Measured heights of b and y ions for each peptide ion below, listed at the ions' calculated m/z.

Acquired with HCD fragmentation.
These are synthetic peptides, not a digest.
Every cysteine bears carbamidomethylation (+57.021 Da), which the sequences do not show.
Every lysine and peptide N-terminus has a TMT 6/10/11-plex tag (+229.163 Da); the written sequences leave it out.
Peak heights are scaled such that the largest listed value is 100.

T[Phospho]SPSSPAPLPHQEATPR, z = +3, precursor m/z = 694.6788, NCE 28
175.119 → 4 "y1"
272.172 → 6 "y2"
373.219 → 2 "y3"
411.184 → 9 "b1"
419.712 → 15 "y7++"
444.257 → 8 "y4"
468.238 → 100 "y8++"
498.216 → 5 "b2"
524.780 → 2 "y9++"
573.299 → 49 "y5"
608.825 → 2 "y11++"
657.352 → 12 "y12++"
682.301 → 2 "b4"
691.339 → 5 "b11++"
700.868 → 2 "y13++"
701.358 → 26 "y6"
755.369 → 2 "b12++"
769.333 → 17 "b5"
792.910 → 5 "y15++"
819.890 → 3 "b13++"
836.426 → 6 "y16++"
838.417 → 12 "y7"
935.469 → 70 "y8"
937.423 → 43 "b7"
954.459 → 2 "b16++"
1048.553 → 4 "y9"
1145.606 → 19 "y10"
1147.560 → 18 "b9"
1216.643 → 2 "y11"

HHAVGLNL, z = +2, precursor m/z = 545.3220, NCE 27
132.102 → 1 "y1"
246.145 → 26 "y2"
337.700 → 20 "b4++"
359.229 → 3 "y3"
366.211 → 46 "b5++"
367.229 → 8 "b1"
416.250 → 6 "y4"
422.753 → 43 "b6++"
479.775 → 100 "b7++"
504.288 → 14 "b2"
515.319 → 7 "y5"
575.325 → 24 "b3"
586.356 → 3 "y6"
674.394 → 26 "b4"
723.415 → 3 "y7"
731.415 → 10 "b5"
844.499 → 17 "b6"

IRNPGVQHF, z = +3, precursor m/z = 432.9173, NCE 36
166.086 → 30 "y1"
250.181 → 17 "b2++"
303.145 → 24 "y2"
307.203 → 18 "b3++"
343.254 → 8 "b1"
384.240 → 63 "b5++"
433.774 → 57 "b6++"
497.803 → 100 "b7++"
499.355 → 7 "b2"
566.333 → 5 "b8++"
587.294 → 4 "y5"
613.398 → 8 "b3"
767.473 → 23 "b5"
866.541 → 38 "b6"
994.600 → 16 "b7"